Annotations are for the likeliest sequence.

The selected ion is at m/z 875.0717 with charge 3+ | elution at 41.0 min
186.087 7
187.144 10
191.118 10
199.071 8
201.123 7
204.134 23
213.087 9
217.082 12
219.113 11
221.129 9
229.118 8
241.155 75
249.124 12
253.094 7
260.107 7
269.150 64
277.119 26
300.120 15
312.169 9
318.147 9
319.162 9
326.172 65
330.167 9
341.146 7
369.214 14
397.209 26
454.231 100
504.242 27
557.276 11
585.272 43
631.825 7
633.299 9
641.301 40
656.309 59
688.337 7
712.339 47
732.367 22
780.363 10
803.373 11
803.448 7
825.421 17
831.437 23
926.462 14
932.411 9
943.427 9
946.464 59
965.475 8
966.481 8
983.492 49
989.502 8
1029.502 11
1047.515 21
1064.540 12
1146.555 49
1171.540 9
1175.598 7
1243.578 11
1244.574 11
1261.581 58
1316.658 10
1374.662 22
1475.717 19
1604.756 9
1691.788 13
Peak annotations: {"internal NA": 186.087, "internal AF-CO": 191.118, "internal ES-H2O": 199.071, "internal ID-CO": 201.123, "y2": 204.134, "internal ES": 217.082, "internal AF": 219.113, "internal ID": 229.118, "a2": 241.155, "internal FE-CO": 249.124, "internal AGM": 260.107, "b2": 269.150, "internal FE": 277.119, "y3": 319.162, "b3": 326.172, "internal TID": 330.167, "a4": 369.214, "b4": 397.209, "b5": 454.231, "y5": 504.242, "a6": 557.276, "b6": 585.272, "y6": 641.301, "b7": 656.309, "y7": 712.339, "b8": 803.373, "y8": 825.421, "y9": 926.462, "b9": 932.411, "y10-H2O": 965.475, "y10-H2O 13C": 966.481, "y10": 983.492, "y11": 1146.555, "y12-H2O": 1243.578, "y12-H2O 13C": 1244.574, "y12": 1261.581, "y13": 1374.662, "y14": 1475.717, "y15": 1604.756, "y16": 1691.788}
Best candidate: (+26)-IEGAGMAFESETIDYGTIAHNADGK
Reliability: probable
Modified residues: an acetaldehyde adduct on the N-terminus
Calculated mass: 2622.1908 Da
Share of listed intensity explained: 77%
Species: Flavobacterium johnsoniae
Stretches of unproven order: I1-E2, N21-A22, G24-K25

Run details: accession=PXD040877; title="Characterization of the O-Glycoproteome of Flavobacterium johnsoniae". Sample species: Flavobacterium johnsoniae UW101. The sample: strain: UW101; extract: SDS-PAGE gel bands, trypsin digest. Proteins were cut into peptides with trypsin. Spectra were acquired on Orbitrap Fusion Lumos.